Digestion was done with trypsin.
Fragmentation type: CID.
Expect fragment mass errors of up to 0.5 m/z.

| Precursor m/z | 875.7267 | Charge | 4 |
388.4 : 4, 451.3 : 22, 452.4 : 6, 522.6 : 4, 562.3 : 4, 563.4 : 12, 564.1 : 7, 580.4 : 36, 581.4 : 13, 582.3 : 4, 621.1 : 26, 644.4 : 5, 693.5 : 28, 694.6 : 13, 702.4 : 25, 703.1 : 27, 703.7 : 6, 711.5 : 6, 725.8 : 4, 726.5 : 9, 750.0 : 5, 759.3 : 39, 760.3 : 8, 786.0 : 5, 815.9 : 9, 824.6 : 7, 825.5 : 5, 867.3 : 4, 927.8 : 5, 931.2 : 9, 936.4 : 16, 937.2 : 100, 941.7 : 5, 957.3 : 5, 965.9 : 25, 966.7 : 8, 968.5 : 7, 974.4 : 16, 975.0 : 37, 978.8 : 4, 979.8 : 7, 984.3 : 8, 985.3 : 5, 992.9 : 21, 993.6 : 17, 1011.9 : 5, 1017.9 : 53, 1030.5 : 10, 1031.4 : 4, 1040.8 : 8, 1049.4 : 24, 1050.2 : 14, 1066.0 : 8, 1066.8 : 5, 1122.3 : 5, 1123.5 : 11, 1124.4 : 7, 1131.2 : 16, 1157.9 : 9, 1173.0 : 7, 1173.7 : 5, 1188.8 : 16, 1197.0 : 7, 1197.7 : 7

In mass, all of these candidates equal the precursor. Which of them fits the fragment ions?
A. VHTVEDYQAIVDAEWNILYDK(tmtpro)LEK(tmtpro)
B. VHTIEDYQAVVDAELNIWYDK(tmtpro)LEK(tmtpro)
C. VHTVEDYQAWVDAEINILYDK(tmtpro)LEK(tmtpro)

Option A. Matched b and y ions: 22 for A, 16 for B and 16 for C.

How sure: 99%
Fragment ions:
451.3: y1+
452.4: y1+ iso1
562.3: y2-H2O+
563.4: y2-NH3+ or y4++
580.4: y2+
581.4: y2+ iso1
621.1: y5++
693.5: y3+
694.6: y3+ iso1
702.4: y6++
759.3: y7++
786.0: b14++
815.9: y8++
936.4: b16++
965.9: y10++
974.4: b22+++
992.9: b17++
1123.5: y13++